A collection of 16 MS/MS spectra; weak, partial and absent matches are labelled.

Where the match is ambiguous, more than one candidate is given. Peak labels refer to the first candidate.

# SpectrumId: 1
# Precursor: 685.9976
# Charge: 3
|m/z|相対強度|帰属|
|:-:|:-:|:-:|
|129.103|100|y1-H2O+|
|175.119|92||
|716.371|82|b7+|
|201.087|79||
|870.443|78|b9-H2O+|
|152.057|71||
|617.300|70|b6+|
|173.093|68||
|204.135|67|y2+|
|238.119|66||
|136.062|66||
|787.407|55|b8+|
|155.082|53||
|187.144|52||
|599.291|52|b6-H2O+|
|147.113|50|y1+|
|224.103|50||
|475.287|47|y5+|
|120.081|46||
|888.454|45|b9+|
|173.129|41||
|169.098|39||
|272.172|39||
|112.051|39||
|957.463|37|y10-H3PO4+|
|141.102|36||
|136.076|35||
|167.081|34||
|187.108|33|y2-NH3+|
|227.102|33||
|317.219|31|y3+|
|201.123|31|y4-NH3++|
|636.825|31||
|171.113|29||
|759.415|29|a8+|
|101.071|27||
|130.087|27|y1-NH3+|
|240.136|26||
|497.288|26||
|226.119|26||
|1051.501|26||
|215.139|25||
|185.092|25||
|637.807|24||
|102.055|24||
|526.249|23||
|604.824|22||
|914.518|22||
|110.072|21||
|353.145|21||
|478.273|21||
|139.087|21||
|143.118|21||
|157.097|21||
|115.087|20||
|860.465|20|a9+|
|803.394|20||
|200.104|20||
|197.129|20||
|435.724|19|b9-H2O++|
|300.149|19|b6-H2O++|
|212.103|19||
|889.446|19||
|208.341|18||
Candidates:
1. RNTASSVATLSS[Phospho]NPDGTLGK (55%)
2. RNTASSVAT[Phospho]LSSNPDGTLGK (35%)
Positional isomers that this scan does not fully resolve.
From protein: GTPase-activating protein GYP5 (NCU08499, Q7RUP0) | Taxon: Neurospora crassa | Precursor neutral mass: 2054.971 Da

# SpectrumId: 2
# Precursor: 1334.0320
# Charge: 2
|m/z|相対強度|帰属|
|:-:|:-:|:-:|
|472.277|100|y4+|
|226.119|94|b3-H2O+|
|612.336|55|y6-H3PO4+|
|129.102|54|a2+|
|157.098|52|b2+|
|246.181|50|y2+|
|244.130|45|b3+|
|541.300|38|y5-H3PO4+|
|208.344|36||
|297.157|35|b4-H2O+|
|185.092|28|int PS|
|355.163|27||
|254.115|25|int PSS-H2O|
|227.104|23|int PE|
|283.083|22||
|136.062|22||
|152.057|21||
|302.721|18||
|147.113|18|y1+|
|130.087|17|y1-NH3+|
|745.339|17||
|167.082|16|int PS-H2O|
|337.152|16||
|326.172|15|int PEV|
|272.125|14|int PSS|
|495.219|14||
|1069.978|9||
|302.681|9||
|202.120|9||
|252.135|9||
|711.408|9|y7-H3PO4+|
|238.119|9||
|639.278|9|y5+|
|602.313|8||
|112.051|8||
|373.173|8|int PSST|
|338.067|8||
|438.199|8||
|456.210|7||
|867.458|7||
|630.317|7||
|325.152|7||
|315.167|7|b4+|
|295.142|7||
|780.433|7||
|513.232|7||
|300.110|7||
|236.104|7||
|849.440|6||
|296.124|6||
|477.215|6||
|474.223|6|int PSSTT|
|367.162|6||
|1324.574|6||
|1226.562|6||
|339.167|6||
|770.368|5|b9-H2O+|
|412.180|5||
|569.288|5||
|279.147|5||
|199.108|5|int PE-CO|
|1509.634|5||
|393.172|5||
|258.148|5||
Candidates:
1. GVSAPSSTTGVDADDDES[Phospho]SVAS[Phospho]PEVK (45%)
2. GVSAPSSTTGVDADDDESS[Phospho]VAS[Phospho]PEVK (30%)
Positional isomers that this scan does not fully resolve.
Precursor neutral mass: 2666.049 Da

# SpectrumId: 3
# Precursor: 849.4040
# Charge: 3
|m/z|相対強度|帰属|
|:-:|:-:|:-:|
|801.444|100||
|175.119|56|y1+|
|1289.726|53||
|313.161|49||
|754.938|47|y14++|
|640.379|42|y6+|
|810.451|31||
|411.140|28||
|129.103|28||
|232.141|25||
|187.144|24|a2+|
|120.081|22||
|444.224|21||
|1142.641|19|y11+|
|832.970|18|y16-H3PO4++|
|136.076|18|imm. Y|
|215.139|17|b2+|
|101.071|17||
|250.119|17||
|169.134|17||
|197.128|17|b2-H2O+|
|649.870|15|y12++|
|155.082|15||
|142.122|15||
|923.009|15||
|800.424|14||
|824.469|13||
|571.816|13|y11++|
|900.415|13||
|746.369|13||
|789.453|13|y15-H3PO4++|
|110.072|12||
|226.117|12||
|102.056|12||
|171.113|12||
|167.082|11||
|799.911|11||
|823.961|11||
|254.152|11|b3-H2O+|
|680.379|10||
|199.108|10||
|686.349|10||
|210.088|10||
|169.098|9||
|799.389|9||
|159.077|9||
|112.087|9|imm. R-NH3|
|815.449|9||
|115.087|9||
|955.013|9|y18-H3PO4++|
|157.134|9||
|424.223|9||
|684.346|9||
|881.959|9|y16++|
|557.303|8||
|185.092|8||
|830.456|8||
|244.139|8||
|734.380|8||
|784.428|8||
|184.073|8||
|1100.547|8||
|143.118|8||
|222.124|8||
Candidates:
1. LTGTS[Phospho]PM[Oxidation]SS[Phospho]PIRPGYGKPSPLAR (75%)
2. LTGT[Phospho]SPM[Oxidation]SS[Phospho]PIRPGYGKPSPLAR (10%)
Positional isomers that this scan does not fully resolve.
From protein: Glucan synthesis regulatory protein (cot-2, P38678) | Taxon: Neurospora crassa | Precursor neutral mass: 2545.190 Da

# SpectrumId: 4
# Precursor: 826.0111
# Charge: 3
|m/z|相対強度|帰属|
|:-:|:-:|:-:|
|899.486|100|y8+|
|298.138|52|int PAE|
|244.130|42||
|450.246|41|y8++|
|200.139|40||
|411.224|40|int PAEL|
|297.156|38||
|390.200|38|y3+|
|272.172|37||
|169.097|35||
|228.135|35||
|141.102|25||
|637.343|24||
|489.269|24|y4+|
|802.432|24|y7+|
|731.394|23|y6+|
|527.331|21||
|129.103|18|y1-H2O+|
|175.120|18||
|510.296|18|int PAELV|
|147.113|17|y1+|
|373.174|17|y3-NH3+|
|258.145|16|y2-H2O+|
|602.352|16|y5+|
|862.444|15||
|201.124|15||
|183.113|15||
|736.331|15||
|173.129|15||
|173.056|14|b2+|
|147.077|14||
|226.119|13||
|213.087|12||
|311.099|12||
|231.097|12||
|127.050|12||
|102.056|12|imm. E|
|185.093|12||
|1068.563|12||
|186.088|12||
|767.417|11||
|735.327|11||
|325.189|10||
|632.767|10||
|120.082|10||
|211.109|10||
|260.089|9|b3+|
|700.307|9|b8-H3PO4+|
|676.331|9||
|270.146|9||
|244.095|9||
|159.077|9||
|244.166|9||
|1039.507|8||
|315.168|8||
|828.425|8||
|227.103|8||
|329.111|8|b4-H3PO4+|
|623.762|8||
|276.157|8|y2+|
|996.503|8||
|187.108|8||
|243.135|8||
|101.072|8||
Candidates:
1. GDSS[Phospho]AGSRPDS[Phospho]ATEVPAELVNEK (30%)
2. GDSS[Phospho]AGSRPDSAT[Phospho]EVPAELVNEK (20%)
3. GDSSAGS[Phospho]RPDS[Phospho]ATEVPAELVNEK (15%)
4. GDSSAGS[Phospho]RPDSAT[Phospho]EVPAELVNEK (10%)
Positional isomers that this scan does not fully resolve.
Precursor neutral mass: 2475.011 Da

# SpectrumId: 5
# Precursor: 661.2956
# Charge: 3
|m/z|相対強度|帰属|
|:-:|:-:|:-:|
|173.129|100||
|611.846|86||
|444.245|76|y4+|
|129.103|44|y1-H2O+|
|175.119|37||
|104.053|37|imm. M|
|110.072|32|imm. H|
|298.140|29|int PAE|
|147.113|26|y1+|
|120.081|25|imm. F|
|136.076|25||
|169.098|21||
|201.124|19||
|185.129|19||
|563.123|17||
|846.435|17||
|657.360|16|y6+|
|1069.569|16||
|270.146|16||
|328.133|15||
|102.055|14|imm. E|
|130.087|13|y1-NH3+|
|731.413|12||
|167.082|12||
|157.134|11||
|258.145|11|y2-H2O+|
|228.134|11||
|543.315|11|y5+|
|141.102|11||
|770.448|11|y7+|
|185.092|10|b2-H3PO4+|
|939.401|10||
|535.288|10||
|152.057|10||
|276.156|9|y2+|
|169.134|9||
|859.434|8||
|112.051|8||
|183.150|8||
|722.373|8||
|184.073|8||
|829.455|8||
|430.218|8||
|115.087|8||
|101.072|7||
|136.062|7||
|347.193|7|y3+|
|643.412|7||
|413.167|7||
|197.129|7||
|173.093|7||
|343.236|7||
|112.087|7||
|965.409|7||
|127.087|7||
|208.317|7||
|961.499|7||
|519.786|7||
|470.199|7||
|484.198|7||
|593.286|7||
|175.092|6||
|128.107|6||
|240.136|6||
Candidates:
1. TT[Phospho]FAHAAEDGMLNVPAEK (60%)
2. T[Phospho]TFAHAAEDGMLNVPAEK (30%)
Positional isomers that this scan does not fully resolve.
From protein: MFS monosaccharide transporter (hgt-1, Q7S0I5) | Taxon: Neurospora crassa | Precursor neutral mass: 1980.865 Da

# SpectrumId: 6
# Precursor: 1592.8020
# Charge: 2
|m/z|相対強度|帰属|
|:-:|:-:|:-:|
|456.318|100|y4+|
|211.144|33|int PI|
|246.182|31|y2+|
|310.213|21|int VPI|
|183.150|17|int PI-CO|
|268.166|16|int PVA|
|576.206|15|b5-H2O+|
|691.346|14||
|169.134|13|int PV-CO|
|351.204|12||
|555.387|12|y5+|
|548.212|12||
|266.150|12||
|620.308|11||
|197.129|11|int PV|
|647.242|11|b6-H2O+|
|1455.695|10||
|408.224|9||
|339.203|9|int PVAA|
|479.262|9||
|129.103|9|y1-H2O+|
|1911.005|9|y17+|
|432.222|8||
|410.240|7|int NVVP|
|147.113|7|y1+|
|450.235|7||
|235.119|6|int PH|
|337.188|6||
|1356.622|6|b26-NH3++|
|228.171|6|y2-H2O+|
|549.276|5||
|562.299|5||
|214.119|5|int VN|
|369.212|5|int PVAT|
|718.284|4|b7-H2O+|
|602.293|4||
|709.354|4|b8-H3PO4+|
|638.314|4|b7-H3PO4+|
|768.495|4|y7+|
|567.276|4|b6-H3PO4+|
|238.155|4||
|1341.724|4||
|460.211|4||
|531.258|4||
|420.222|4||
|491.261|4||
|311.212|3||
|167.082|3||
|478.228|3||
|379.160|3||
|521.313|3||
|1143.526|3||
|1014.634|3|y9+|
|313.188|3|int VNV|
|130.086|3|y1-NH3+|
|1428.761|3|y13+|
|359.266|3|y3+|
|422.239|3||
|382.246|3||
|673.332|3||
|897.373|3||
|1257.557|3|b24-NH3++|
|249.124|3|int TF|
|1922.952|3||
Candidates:
1. ETS[Phospho]PVAAAPVATVPHTFSPDDFVNVVPIVK (75%)
2. ET[Phospho]SPVAAAPVATVPHTFSPDDFVNVVPIVK (15%)
Positional isomers that this scan does not fully resolve.
From protein: Clustered mitochondria protein homolog (clu1, Q7RY84) | Taxon: Neurospora crassa | Precursor neutral mass: 3183.589 Da

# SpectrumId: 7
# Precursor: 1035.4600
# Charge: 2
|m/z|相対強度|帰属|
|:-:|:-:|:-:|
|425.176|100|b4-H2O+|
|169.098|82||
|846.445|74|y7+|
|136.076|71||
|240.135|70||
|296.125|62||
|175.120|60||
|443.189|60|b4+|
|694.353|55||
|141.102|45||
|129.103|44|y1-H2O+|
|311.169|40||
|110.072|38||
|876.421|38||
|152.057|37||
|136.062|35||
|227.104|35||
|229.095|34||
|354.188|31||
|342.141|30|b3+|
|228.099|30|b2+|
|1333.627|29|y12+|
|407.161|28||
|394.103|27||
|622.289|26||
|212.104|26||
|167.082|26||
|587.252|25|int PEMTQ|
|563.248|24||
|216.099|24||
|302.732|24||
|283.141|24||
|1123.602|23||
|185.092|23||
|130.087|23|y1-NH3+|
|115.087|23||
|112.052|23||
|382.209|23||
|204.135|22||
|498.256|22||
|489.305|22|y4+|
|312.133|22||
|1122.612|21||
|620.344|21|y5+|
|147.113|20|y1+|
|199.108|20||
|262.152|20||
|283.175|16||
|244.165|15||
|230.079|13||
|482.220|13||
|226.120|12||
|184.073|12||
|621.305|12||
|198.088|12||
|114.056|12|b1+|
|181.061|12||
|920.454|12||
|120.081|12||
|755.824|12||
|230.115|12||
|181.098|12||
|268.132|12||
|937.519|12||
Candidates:
1. [Acetyl]-ANNTIT[Phospho]PSSSEPEMTQIK (98%)
Precursor mass error: +1.5 ppm | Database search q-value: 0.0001 | From protein: DUF914 domain membrane protein (NCU00542, Q7SCI3) | Taxon: Neurospora crassa | Precursor neutral mass: 2068.905 Da

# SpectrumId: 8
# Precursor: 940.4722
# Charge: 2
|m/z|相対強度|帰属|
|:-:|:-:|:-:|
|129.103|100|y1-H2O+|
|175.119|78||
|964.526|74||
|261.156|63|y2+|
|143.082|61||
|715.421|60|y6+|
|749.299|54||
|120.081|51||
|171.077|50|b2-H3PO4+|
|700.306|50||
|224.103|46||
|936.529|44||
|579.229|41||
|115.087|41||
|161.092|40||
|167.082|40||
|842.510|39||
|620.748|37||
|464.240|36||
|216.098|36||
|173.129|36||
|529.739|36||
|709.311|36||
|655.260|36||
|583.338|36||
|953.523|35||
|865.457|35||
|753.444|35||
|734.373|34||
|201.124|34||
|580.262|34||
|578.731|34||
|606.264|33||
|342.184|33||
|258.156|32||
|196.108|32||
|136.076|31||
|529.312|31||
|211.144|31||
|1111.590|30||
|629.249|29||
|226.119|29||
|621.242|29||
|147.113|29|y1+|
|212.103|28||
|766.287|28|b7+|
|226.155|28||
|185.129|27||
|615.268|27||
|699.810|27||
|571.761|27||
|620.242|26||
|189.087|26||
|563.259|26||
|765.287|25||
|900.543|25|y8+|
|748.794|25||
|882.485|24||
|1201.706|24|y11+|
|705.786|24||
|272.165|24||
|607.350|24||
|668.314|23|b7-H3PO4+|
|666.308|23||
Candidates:
1. TS[Phospho]PNQASTIGKPLMINK (50%)
2. T[Phospho]SPNQASTIGKPLMINK (35%)
3. TSPNQAS[Phospho]TIGKPLMINK (5%)
Positional isomers that this scan does not fully resolve.
From protein: phenylalanine--tRNA ligase (NCU08888, Q1K6A2) | Taxon: Neurospora crassa | Precursor neutral mass: 1878.930 Da

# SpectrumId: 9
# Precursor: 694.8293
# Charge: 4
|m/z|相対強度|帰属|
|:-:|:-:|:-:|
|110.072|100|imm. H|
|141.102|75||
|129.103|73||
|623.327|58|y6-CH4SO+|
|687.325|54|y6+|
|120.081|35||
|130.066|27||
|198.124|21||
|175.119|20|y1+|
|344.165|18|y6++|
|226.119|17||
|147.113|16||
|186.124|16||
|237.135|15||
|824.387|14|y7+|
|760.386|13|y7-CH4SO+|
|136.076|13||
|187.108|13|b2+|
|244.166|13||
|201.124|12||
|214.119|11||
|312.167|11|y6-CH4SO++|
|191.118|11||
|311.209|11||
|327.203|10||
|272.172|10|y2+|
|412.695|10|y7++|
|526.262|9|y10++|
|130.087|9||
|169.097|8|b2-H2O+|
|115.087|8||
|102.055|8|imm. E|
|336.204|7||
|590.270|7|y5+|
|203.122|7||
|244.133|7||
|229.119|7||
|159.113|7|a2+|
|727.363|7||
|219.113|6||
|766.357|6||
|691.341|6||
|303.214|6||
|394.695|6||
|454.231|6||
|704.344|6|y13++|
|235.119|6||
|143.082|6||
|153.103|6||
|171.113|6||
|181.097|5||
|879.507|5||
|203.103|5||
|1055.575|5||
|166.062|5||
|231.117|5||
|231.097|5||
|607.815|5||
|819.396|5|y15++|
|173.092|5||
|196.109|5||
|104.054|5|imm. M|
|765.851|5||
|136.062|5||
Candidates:
1. VSSKIDVS[Phospho]DKTEELNGAVHPGM[Oxidation]NPR (55%)
2. VSS[Phospho]KIDVSDKTEELNGAVHPGM[Oxidation]NPR (25%)
Positional isomers that this scan does not fully resolve.
Precursor neutral mass: 2775.288 Da

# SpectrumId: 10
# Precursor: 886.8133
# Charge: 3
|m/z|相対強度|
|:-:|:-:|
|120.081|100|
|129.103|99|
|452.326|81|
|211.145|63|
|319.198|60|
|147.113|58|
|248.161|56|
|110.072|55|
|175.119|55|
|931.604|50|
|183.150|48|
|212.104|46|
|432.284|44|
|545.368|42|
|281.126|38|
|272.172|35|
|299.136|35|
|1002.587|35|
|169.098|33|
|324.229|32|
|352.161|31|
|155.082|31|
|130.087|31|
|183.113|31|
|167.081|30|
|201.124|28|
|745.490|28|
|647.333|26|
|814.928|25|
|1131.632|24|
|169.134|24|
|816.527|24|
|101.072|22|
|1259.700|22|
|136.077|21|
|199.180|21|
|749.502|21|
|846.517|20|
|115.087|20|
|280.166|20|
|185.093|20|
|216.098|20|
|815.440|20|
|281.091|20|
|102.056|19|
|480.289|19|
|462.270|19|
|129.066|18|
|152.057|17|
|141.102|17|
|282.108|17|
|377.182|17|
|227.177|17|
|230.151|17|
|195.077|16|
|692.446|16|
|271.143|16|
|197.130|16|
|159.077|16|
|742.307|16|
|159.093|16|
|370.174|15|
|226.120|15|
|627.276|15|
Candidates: unknown
Precursor neutral mass: 2657.418 Da

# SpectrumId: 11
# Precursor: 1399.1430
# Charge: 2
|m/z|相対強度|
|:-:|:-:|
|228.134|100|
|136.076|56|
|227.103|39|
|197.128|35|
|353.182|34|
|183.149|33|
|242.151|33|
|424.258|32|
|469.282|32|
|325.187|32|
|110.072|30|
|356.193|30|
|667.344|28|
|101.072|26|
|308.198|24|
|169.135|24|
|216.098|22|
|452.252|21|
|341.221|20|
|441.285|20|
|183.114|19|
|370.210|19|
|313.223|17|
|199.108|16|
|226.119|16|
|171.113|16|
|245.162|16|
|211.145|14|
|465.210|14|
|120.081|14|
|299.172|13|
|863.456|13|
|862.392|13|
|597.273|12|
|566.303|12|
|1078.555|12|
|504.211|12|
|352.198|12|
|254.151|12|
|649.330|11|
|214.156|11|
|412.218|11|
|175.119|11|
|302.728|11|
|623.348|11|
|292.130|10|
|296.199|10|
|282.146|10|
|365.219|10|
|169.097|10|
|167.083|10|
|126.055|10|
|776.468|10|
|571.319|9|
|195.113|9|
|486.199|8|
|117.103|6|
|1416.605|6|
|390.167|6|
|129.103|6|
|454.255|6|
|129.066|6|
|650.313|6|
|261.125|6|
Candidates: unknown
Precursor neutral mass: 2796.271 Da

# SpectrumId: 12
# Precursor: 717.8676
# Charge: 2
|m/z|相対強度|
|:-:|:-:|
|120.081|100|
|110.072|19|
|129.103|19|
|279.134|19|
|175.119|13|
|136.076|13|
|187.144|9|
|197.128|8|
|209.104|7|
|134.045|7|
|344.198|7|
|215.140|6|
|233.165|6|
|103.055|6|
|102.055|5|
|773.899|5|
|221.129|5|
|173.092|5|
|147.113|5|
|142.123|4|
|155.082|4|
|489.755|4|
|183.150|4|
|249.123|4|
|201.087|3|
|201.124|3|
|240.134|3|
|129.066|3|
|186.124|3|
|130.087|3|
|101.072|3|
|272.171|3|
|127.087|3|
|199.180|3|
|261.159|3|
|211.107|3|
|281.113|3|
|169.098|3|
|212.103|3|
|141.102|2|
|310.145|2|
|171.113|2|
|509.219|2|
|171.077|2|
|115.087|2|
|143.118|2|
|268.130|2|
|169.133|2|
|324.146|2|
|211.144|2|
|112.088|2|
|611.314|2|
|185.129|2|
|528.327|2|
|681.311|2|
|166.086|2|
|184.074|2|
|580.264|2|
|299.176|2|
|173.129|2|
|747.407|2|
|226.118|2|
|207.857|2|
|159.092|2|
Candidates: no peptide assigned
Precursor neutral mass: 1433.721 Da

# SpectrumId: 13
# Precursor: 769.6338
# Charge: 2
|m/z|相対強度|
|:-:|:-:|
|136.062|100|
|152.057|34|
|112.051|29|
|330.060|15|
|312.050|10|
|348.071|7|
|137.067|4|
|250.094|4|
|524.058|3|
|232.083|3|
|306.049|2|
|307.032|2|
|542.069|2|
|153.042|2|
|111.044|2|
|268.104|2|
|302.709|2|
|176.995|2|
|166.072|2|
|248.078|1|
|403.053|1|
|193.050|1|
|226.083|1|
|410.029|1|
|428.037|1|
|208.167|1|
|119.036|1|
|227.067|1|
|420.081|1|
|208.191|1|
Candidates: not identified
Precursor neutral mass: 1537.253 Da

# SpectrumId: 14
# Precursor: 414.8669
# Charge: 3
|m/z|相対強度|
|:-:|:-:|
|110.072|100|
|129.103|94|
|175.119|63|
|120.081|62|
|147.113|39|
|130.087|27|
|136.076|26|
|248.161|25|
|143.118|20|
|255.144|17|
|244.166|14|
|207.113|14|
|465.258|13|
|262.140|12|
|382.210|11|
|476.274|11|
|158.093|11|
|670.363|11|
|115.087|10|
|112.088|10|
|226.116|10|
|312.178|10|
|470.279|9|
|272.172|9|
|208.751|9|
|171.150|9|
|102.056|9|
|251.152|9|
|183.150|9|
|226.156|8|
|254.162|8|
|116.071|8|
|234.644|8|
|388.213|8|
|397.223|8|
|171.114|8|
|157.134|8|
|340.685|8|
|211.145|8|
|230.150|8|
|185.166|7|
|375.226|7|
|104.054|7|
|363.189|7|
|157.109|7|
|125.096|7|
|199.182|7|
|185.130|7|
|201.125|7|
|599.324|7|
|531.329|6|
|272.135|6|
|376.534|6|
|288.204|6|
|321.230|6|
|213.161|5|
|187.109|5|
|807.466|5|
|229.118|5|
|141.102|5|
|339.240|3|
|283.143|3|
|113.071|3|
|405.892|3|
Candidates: none found
Precursor neutral mass: 1241.579 Da

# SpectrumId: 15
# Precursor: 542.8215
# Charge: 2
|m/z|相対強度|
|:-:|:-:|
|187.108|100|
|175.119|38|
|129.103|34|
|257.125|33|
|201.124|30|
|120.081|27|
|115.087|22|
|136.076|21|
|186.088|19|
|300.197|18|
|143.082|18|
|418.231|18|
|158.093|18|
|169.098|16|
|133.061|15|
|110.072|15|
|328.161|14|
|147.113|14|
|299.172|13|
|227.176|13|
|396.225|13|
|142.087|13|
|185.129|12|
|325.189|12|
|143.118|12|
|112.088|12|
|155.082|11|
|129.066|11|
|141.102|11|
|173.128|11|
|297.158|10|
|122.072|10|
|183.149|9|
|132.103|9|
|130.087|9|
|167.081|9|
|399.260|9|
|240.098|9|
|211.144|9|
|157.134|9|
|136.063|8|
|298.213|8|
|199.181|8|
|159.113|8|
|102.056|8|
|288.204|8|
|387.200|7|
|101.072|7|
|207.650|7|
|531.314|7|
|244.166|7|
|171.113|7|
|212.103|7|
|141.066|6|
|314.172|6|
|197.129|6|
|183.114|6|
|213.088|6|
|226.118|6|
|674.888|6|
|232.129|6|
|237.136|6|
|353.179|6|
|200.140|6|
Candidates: none found
Precursor neutral mass: 1083.628 Da

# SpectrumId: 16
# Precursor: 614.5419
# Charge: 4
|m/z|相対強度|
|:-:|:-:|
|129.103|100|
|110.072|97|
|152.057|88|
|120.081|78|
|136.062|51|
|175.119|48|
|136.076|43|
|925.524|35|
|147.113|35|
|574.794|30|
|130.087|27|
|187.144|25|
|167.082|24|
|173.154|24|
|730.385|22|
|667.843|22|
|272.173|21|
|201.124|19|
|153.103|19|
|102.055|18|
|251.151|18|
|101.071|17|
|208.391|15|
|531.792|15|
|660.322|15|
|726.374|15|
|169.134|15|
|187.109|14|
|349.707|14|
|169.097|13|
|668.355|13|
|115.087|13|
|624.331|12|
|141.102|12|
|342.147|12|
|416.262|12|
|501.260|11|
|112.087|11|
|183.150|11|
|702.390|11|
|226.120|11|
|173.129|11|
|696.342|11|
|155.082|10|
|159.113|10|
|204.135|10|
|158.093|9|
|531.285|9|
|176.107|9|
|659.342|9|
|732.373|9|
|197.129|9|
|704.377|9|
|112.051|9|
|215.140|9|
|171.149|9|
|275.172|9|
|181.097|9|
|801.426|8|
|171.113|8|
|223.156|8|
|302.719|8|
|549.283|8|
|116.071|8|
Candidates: none found
Precursor neutral mass: 2454.138 Da

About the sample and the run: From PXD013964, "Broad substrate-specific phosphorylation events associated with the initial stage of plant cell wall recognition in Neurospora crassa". The specimen is from Neurospora crassa. Digestion was done with trypsin. Source instrument: Q Exactive.